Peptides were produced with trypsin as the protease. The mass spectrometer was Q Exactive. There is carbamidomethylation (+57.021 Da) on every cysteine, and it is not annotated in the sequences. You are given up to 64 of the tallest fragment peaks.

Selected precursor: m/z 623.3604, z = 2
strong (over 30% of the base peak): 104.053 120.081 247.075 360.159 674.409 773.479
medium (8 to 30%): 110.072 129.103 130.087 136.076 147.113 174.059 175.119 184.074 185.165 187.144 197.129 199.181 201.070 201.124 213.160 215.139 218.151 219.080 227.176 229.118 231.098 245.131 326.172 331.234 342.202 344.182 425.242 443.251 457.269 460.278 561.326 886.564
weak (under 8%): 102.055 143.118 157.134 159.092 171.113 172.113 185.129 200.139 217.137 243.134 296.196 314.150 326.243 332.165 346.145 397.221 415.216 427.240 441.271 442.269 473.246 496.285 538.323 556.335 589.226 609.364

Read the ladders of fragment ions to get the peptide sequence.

In neutral form, the 2+ precursor at m/z 623.3604 has a mass of 1244.706 Da.

Beginning at water plus a proton (19.018), read the y ions from the C-terminus:
y1 147.113: +128.095 = K
y2 218.151: +71.038 = A
y3 331.234: +113.083 = L/I
y4 460.278: +129.044 = E
y5 561.326: +101.048 = T
y6 674.409: +113.083 = L/I
y7 773.479: +99.070 = V
y8 886.564: +113.085 = L/I
Final y -> MH+: 359.15 = a stretch that the mass alone does not identify

Starting from a proton (1.007), the b series reads from the N-terminus:
b2 247.075: +246.068 = a mass that would fit D + M
b3 360.159: +113.084 = L/I
b4 473.246: +113.087 = L/I

Together the steps give [246.068 Da]LLVLTELAK, with each open stretch written as its mass. Leu and Ile weigh the same, so both are written L.

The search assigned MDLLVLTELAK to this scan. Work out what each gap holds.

MD accounts for the 246.068 gap (calc. 246.067).
Its calculated mass is 1244.705 Da, and the precursor gives 1244.706.

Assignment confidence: 99%
Fragment annotation: imm. E at 102.055 | imm. M at 104.053 | y1-H2O at 129.103 | y1-NH3 at 130.087 | y1 at 147.113 | int. LA-CO at 157.134 | int. LA at 185.129 | int. LV-CO at 185.165 | int. LT-CO at 187.144 | int. LT-H2O at 197.129 | int. LL-CO at 199.181 | y2-H2O at 200.139 | y2-NH3 at 201.124 | int. LV at 213.160 | int. LT at 215.139 | y2 at 218.151 | a2 at 219.080 | int. LL at 227.176 | int. DL at 229.118 | int. TE at 231.098 | int. EL at 243.134 | b2 at 247.075 | int. LTE-H2O at 326.172 | int. LLV at 326.243 | y3 at 331.234 | a3 at 332.165 | int. DLL at 342.202 | int. LTE at 344.182 | b3 at 360.159 | int. DLLV at 441.271 | y4-H2O at 442.269 | y4-NH3 at 443.251 | int. LTEL at 457.269 | y4 at 460.278 | b4 at 473.246 | y5 at 561.326 | y6 at 674.409 | y7 at 773.479 | y8 at 886.564